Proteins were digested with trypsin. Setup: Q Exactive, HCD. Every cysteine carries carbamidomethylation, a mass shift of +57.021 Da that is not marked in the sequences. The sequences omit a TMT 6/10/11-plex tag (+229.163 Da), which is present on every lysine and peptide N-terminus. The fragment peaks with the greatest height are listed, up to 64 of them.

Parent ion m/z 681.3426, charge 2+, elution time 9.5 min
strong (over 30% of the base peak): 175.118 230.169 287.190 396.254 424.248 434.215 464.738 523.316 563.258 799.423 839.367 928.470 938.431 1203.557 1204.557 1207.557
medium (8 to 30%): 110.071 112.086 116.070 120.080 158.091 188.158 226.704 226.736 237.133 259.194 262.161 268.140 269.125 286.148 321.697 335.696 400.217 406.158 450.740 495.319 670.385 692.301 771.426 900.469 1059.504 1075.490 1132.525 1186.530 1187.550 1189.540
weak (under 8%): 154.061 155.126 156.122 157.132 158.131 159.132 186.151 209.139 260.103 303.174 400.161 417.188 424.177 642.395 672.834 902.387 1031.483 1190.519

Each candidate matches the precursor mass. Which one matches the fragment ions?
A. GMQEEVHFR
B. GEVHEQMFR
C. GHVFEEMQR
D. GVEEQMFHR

(C)
Matched ions (b and y): 4 for A, 4 for B, 18 for C and 4 for D.

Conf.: 99%
Marked peaks:
424.25,b2
175.12,y1
523.32,b3
230.17,tag ion
464.74,b6^2+
839.37,y6
928.47,b6
434.22,y3
563.26,y4
799.42,b5
287.19,b1
938.43,y7
396.25,a2
400.22,b5^2+
670.39,b4
495.32,a3
110.07,immonium H
286.15,y2-NH3
259.19,a1
771.43,a5
900.47,a6
158.09,y1-NH3
1075.49,y8
335.70,b4^2+
120.08,immonium F
1059.50,b7
112.09,immonium R-NH3
406.16,internal-FEE
237.13,internal-HV
692.30,y5
260.10,internal-MQ
417.19,y3-NH3
209.14,internal-HV-CO
303.17,y2
642.40,a4
672.83,precursor-NH3^2+